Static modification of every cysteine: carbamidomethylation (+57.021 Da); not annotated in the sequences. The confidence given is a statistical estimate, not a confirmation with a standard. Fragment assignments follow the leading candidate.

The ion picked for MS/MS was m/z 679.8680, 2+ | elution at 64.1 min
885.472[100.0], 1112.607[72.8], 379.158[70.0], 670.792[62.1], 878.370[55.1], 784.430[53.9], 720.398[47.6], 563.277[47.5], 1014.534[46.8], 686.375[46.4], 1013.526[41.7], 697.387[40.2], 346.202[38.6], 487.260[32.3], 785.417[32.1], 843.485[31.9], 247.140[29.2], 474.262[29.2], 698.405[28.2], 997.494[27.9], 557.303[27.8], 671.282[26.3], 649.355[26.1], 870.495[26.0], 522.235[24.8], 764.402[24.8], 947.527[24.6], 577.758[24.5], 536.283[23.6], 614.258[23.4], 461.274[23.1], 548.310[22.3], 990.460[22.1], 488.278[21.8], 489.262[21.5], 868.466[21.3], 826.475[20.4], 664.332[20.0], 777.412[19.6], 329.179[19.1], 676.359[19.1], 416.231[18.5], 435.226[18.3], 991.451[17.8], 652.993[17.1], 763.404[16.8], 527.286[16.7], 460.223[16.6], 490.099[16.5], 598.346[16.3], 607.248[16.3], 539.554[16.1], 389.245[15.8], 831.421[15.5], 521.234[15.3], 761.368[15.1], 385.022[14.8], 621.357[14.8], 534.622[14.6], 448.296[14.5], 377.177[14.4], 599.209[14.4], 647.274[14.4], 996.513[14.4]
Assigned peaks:
247.140 → b2
329.179 → internal VQT
346.202 → b3
435.226 → internal SPIH
474.262 → b4
487.260 → y4
557.303 → b5-H2O
697.387 → y6
784.430 → y7
885.472 → y8
996.513 → y9-NH3
1013.526 → y9
1014.534 → y9 isotope
1112.607 → y10
Top hit: FVVQTSPIHLAF (prob. 0.90)
Molecular formula: C66H99N15O16 | Calculated monoisotopic mass: 1357.7394 Da | Precursor error: -13.2 ppm | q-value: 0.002 | Peptide ends: one end was not made by the enzyme | Residues the ladder does not order: F1-V2, P7-I8, H9-F12

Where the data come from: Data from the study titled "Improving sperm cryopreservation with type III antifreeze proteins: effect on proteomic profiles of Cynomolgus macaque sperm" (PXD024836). The peptides come from proteins digested with trypsin. Spectra were acquired on timsTOF Pro.